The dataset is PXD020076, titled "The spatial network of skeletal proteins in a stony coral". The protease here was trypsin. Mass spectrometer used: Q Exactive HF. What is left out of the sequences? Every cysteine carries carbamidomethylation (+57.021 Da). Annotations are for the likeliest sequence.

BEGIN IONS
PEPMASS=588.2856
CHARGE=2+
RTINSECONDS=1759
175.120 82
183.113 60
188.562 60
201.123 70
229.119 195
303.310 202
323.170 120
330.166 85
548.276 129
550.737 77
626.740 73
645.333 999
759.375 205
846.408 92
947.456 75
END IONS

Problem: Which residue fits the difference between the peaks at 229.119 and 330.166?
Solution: Gap 101.047: threonine (T), residue mass 101.048.

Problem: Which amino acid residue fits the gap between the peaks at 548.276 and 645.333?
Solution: Observed difference: 97.057. Matching residue: proline (P). Residue mass: 97.053.

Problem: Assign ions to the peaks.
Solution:
175.120 y1
201.123 a2
229.119 b2
323.170 y6²⁺
330.166 b3
548.276 y5
645.333 y6
759.375 y7
846.408 y8
947.456 y9

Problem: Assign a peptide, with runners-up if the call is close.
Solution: {"LDTSNPSASQR": 0.99}

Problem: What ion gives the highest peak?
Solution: That peak, m/z 645.333, is y6: the last 6 residues (PSASQR), charge 1+.

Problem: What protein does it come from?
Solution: Collagen alpha-6(VI) chain (COL6A6, A0A2B4SLF6), residues 1300 to 1310.